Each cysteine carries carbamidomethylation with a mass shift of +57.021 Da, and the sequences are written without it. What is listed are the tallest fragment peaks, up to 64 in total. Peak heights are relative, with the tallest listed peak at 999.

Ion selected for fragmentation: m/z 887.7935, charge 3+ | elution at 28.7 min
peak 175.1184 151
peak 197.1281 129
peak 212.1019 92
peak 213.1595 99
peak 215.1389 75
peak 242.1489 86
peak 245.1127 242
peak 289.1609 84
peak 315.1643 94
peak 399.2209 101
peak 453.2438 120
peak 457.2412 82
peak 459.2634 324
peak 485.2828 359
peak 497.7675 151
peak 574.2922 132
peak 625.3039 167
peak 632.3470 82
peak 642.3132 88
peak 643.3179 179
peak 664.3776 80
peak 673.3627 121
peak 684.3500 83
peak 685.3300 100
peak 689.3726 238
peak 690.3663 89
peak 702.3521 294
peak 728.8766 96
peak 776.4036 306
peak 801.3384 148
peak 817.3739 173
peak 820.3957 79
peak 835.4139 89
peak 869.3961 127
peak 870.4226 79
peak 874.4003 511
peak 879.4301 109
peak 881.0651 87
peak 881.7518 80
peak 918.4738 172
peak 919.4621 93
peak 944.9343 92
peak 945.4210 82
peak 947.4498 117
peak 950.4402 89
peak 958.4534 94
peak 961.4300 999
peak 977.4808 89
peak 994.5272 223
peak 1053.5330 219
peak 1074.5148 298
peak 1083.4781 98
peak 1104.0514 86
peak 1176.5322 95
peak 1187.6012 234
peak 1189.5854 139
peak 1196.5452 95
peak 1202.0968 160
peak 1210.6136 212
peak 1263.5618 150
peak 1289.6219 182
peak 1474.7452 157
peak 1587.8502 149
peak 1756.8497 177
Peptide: AAVNTVVLHPNQTELISGDQN(+0.98)GNIR
Match confidence: 98%
Mods: deamidation on N21
Chemical formula: C112H185N35O40
Explained intensity: 50%
Bonds covered: 15 of 24
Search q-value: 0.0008
Neutral mass: 2660.359 Da
Residues the ladder does not order: A1-V3, N4-T5, V7-L8, P10-T13, G22-I24
Peak identities: 961.43 = y9; 874.40 = y8; 459.26 = y4; 1074.51 = y10; 702.35 = y6; 1187.60 = y11; 1053.53 = y19^2; 1210.61 = y22^2; 1756.85 = y16; 817.37 = y7; 1202.10 = y22-17^2; 1474.75 = b14; 175.12 = y1; 1587.85 = b15; 574.29 = y5; 673.36 = b13^2; 947.45 = y17^2; 685.33 = y6-17; 213.16 = int(VL); 728.88 = b14-18^2; 315.16 = int(VNT); 212.10 = int(PN); 242.15 = b3; 457.24 = b5; 870.42 = y16-17^2

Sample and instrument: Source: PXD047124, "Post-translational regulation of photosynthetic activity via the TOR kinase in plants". Organism of origin: Nicotiana benthamiana. Conditions of this sample: material: leaf; treatment: AZD-8055 (TOR inhibitor); dose: 10 µM. Peptides were generated by digestion with trypsin. Acquisition details: instrument Q Exactive, fragmentation HCD.